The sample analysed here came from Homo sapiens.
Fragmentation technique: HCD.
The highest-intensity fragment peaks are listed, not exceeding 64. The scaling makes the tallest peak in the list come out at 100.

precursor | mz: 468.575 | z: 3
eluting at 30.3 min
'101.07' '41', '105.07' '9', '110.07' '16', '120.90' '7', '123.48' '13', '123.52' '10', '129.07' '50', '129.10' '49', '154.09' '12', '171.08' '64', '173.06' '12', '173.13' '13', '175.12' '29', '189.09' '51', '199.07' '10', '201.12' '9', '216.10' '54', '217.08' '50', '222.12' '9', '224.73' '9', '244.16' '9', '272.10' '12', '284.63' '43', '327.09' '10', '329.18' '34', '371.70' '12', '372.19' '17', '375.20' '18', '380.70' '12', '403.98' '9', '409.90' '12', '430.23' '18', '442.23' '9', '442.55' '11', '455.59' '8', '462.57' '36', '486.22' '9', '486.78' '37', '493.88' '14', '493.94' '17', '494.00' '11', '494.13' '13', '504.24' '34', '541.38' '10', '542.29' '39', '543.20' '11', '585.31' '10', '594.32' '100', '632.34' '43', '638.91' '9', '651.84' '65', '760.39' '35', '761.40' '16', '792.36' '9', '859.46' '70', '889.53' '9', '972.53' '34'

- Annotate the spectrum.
  175.12: y1+ | 375.20: y3+ | 504.24: y4+ | 632.34: y5+ | 760.39: y6+ | 380.70: y6++ | 859.46: y7+ | 430.23: y7++ | 972.53: y8+ | 486.78: y8++ | 594.32: y10++ | 651.84: y11++ | 217.08: b2+ | 371.70: y6-H2O++ | 372.19: y6-NH3++ | 542.29: y9-NH3++ | 585.31: y10-H2O++ | 199.07: b2-H2O+ | 442.23: b8-NH3++ | 189.09: a2+ | 462.57: precursor-H2O+++ | 216.10: internal-SQ | 329.18: internal-SQI | 101.07: imm. Q

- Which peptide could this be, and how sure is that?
  * TDSQIVQKEAER - 99%

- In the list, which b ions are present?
  b2.